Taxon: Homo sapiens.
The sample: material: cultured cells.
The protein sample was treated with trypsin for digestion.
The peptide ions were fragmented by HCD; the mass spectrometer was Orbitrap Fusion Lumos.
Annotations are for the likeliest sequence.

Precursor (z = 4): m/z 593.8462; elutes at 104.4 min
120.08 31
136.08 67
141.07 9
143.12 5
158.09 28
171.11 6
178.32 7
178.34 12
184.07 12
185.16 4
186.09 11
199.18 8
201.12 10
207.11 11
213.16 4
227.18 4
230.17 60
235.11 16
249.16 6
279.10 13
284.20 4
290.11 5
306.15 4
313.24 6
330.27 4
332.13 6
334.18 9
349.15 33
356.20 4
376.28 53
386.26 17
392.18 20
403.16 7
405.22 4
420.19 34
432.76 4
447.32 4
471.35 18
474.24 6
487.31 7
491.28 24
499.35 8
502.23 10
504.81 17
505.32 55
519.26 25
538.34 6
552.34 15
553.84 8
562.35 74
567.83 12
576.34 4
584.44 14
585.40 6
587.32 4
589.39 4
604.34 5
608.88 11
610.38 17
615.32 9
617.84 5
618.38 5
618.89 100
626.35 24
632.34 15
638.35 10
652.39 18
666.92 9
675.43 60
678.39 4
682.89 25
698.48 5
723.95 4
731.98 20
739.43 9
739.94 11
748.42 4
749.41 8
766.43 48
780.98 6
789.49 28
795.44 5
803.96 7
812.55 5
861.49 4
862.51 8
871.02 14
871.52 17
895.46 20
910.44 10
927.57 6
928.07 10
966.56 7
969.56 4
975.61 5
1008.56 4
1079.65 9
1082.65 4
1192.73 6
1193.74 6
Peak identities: [(376.28, "y1"), (505.32, "y2"), (652.39, "y3"), (766.43, "y4"), (562.35, "y5^2+"), (618.89, "y6^2+"), (675.43, "y7^2+"), (731.98, "y8^2+"), (789.49, "y9^2+"), (871.02, "y10^2+"), (927.57, "y11^2+"), (186.09, "b2"), (349.15, "b3"), (420.19, "b4"), (519.26, "b5"), (632.34, "b6"), (910.44, "b8"), (487.31, "y2-18"), (748.42, "y4-18"), (749.41, "y4-17"), (553.84, "y5-17^2+"), (610.38, "y6-17^2+"), (666.92, "y7-17^2+"), (780.98, "y9-17^2+"), (862.51, "y10-17^2+"), (332.13, "b3-17"), (403.16, "b4-17"), (502.23, "b5-17"), (615.32, "b6-17"), (158.09, "a2"), (604.34, "a6"), (143.12, "int. AV-28"), (171.11, "int. AV"), (185.16, "int. VL-28"), (199.18, "int. II-28"), (207.11, "int. AY-28"), (213.16, "int. VL"), (227.18, "int. II"), (235.11, "int. AY"), (279.10, "int. YD"), (284.20, "int. AVL"), (306.15, "int. AYA"), (334.18, "int. YAV"), (392.18, "int. LYD"), (405.22, "int. AYAV"), (471.35, "int. LK[+229.1629]"), (584.44, "int. ILK[+229.1629]"), (698.48, "int. ILK[+229.1629]N"), (120.08, "imm. F"), (136.08, "imm. Y"), (230.17, "cleaved tag"), (871.52, "y10^2+ isotope"), (928.07, "y11^2+ isotope")]
Candidates, best first:
- NAYAVLYDIILK[+229.1629]NFEK[+229.1629] - 99%
PTMs: a TMT 6/10/11-plex tag on K12 and a TMT 6/10/11-plex tag on K16; Molecular formula: C107[13C]8H180N22[15N]2O29; Precursor error: -0.0 ppm; Share of listed intensity explained: 73%; Cleavages seen: 14 of 15; Protein: Proteasome activator complex subunit 1 (PSME1, Q06323); Organism: Homo sapiens; Residues whose order the peaks leave open: N1-A2